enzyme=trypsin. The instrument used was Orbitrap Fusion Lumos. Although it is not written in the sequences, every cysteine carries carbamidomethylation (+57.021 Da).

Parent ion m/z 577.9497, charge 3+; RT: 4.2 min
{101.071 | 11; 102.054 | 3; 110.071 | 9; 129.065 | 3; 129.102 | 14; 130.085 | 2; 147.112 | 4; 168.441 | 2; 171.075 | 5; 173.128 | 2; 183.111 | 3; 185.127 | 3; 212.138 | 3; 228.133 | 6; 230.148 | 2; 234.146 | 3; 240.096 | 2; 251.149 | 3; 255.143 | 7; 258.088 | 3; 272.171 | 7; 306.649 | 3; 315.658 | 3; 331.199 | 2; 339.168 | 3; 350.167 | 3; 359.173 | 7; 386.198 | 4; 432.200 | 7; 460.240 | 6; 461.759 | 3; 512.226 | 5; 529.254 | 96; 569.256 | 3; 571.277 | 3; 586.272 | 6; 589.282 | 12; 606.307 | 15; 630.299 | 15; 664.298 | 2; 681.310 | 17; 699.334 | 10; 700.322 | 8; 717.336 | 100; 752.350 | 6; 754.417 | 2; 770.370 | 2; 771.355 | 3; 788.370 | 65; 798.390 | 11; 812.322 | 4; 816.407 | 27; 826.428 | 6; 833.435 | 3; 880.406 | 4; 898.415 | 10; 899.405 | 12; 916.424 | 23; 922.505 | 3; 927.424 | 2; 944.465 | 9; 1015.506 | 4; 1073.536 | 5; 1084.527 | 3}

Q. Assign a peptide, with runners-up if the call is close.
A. KTTEEQVQASTPCPR
Confidence: secure

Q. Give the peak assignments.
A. 101.071 is immonium Q, 102.054 is immonium E, 212.138 is b2-H2O, 228.133 is int(QV), 230.148 is b2, 255.143 is y2-NH3, 258.088 is int(PC), 272.171 is y2, 306.649 is y5-H2O^2+, 315.658 is y5^2+, 331.199 is b3, 350.167 is b6-H2O^2+, 359.173 is b6^2+, 432.200 is y3, 460.240 is b4, 512.226 is y4-NH3, 529.254 is y4, 571.277 is b5-H2O, 589.282 is b5, 630.299 is y5, 699.334 is b6-H2O, 700.322 is b6-NH3, 717.336 is b6, 770.370 is y7-H2O, 771.355 is y7-NH3, 788.370 is y7, 798.390 is b7-H2O, 816.407 is b7, 898.415 is y8-H2O, 899.405 is y8-NH3, 916.424 is y8, 944.465 is b8, 1015.506 is b9, 1084.527 is b10-H2O

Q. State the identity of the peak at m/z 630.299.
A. The peak at m/z 630.299 belongs to y5, i.e. the last 5 residues (TPCPR), charge 1+.